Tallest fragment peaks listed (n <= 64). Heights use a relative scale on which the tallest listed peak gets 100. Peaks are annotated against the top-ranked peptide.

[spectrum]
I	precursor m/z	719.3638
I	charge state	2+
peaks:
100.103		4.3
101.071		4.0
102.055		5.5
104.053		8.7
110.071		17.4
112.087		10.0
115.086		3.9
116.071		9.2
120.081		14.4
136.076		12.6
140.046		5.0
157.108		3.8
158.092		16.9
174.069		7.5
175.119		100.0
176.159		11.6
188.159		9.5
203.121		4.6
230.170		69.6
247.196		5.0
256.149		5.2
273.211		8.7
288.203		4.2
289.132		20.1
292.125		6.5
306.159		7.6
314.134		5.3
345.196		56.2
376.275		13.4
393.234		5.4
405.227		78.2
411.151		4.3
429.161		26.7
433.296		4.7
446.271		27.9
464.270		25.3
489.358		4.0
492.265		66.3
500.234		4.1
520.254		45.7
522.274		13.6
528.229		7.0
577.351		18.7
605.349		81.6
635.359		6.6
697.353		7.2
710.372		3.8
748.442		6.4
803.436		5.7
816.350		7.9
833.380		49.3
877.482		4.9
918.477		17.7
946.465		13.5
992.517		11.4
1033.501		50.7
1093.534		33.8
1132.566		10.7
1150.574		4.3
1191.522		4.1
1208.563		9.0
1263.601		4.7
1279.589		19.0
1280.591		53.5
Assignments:
104.053,imm(M)
112.087,imm(R-NH3)
120.081,imm(F)
157.108,y1-H2O
158.092,y1-NH3
175.119,y1
230.170,intact tag
289.132,y2-NH3
306.159,y2
314.134,internal PTD
345.196,b1
405.227,y3
429.161,internal PTDD
464.270,a2
492.265,b2
520.254,y4
528.229,internal PTDDV
577.351,a3
605.349,b3
816.350,y7-NH3
833.380,y7
918.477,b6
946.465,y8
1033.501,b7
1093.534,y9
1132.566,b8
1263.601,b9
Leading candidate: [TMT6plex]-DFLPTDDVMR 0.99
Mass error: -2.9 ppm
Matched intensity: 72%
Bonds covered: 7 of 9
Order not shown by the fragments: P4-D6

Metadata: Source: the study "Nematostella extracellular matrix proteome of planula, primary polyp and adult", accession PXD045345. The sample was prepared from Nematostella vectensis. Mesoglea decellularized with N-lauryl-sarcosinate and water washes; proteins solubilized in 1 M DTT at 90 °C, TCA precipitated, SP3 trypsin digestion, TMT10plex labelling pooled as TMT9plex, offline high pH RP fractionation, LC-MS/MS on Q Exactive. Conditions of this sample: material: decellularized mesoglea (extracellular matrix). The protease here was trypsin. MS used: Q Exactive.